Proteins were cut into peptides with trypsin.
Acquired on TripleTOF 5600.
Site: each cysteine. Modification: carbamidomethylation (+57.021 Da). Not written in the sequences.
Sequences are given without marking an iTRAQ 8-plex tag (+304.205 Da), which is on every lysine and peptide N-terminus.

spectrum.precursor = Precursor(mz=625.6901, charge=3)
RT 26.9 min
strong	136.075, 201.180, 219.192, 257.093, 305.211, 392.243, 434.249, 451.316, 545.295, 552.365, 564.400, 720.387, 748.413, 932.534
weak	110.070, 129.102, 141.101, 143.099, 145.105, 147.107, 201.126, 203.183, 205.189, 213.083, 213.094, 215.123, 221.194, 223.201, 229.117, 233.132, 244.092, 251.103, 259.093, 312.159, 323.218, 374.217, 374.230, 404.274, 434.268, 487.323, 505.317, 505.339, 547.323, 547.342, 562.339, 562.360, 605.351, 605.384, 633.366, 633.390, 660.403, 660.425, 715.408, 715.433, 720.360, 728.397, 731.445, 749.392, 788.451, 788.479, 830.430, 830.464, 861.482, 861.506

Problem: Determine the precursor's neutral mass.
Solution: The expression (m/z − 1.00728) × 3 evaluates to 1874.048 Da.

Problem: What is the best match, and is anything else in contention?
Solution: SLGADLAIDYTK (prob. 99%)

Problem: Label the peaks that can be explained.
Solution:
- b5+, 748.413
- y1+, 451.316
- imm Y, 136.075
- b7+, 932.534
- y2+, 552.365
- b1+, 392.243
- b6+, 861.506
- b2+, 505.339
- y3+, 715.433
- b3+, 562.360
- y4+, 830.464
- b4+, 633.390
- int GAD, 244.092
- b2-H2O+, 487.323

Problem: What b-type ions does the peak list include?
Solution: b1, b2, b3, b4, b5, b6 and b7.

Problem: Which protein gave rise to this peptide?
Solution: Enoyl reductase (ER) domain-containing protein (Ahy_B03g062760, A0A444ZV87), residues 269 to 280 (other genes whose proteins hold it: 1).

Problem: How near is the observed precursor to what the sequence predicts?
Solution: Calculated m/z 625.6943 implies an error of -6.7 ppm.